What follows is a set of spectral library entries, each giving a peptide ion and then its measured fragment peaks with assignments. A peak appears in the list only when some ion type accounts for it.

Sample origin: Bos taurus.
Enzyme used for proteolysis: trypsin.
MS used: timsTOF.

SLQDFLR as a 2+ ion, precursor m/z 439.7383
678.35;100 <y5>
550.30;49 <y4>
435.27;21 <y3>
791.43;10 <y6>
533.26;7 <y4-NH3>
330.68;5 <y5-H2O^2>
288.20;5 <y2>
244.09;5 <internal-QD>
418.24;4 <y3-NH3>
376.19;3 <internal-DFL>
391.16;2 <internal-QDF>
271.18;2 <y2-NH3>
357.17;1 <internal-LQD>
430.73;1 <precursor-H2O^2>
Reliability: 99%

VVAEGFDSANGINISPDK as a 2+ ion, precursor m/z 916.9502
1832.90;100 <precursor>
1230.59;28 <y12>
446.22;25 <y4>
673.34;22 <y6>
399.22;17 <b4>
359.19;15 <y3>
805.37;15 <b8>
1563.73;13 <y15>
559.30;12 <y5>
1387.69;11 <b14>
908.44;10 <precursor-NH3^2>
843.45;10 <y8>
1028.53;10 <y10>
957.50;8 <y9>
817.89;7 <y16^2>
1457.70;6 <b15-NH3>
1434.69;6 <y14>
428.21;6 <y4-H2O>
990.44;6 <b10>
371.22;4 <a4>
Reliability: 99%

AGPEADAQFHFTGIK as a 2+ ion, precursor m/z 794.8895
1588.77;100 <precursor>
1460.71;37 <y13>
1517.74;16 <y14>
1048.55;11 <y9>
1234.61;9 <y11>
418.26;9 <y4>
977.52;8 <y8>
355.17;7 <b4>
849.45;6 <y7>
565.33;5 <y5>
740.31;4 <b8>
702.39;4 <y6>
284.12;3 <internal-GPE>
617.81;3 <y11^2>
1163.60;2 <y10>
541.22;2 <b6>
582.29;2 <y10^2>
722.31;2 <b8-H2O>
712.84;2 <b14-H2O^2>
547.33;2 <y5-H2O>
594.25;2 <b7-H2O>
317.21;2 <y3>
386.18;2 <internal-HFT>
Reliability: 99%

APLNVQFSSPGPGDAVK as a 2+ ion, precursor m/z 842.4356
1683.87;100 <precursor>
914.45;30 <y10>
740.40;20 <y8>
495.29;19 <b5>
1189.57;9 <y12>
606.32;9 <b6-NH3>
806.91;8 <y16^2>
424.25;6 <internal-PLNV>
424.18;6 <internal-PGPGD>
467.30;5 <a5>
623.34;5 <b6>
396.22;5 <b4>
827.41;5 <y9>
478.27;5 <b5-NH3>
643.33;5 <y7>
1288.65;4 <y13>
944.48;4 <b9>
833.93;4 <precursor-NH3^2>
927.45;3 <b9-NH3>
282.18;3 <b3>
833.43;2 <precursor-H2O^2>
1172.57;2 <y12-NH3>
1061.53;2 <y11>
449.22;2 <y10-NH3^2>
753.39;2 <b7-NH3>
1043.49;2 <y11-H2O>
Reliability: 99%